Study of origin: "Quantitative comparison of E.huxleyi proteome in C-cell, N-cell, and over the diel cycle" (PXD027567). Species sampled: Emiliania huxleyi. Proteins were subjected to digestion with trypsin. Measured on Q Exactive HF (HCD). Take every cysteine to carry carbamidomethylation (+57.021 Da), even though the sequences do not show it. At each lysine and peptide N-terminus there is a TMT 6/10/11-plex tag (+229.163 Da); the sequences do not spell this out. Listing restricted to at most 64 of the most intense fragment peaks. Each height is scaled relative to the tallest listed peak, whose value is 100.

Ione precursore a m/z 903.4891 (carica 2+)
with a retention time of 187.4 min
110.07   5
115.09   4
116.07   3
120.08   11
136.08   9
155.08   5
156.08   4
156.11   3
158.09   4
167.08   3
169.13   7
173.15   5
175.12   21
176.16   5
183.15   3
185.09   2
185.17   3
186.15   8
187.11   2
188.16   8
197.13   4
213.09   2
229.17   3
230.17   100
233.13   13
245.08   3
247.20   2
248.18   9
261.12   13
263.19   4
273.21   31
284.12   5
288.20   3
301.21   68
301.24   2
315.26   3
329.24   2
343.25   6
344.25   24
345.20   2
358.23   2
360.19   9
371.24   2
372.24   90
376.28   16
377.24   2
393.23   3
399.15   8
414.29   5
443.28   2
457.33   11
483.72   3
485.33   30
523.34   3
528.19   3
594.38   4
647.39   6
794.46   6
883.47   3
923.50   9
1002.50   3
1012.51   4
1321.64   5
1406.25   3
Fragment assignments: 120.08 imm(F); 136.08 imm(Y); 155.08 internal PG; 158.09 y1-NH3; 175.12 y1; 230.17 cleaved tag; 233.13 internal PY-CO; 245.08 internal ED; 261.12 internal PY; 273.21 a1; 284.12 internal PGE; 288.20 y2; 301.21 b1; 344.25 a2; 360.19 internal PYV; 372.24 b2; 399.15 internal PGED; 457.33 a3; 485.33 b3; 528.19 internal PGEDE; 647.39 y5; 794.46 y6; 883.47 b7; 923.50 y7; 1012.51 b8; 1321.64 y11
Rank 1: AALPGEDEFPYVIR
Confidence: 99%
Monoisotopic mass: 1804.9562 Da
Precursor error: +4.1 ppm
Cleavages seen: 8 of 13
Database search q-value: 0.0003
Protein: polyribonucleotide nucleotidyltransferase (EMIHUDRAFT_465631, R1BEI3)
Protein positions: 565-578
Organism: Emiliania huxleyi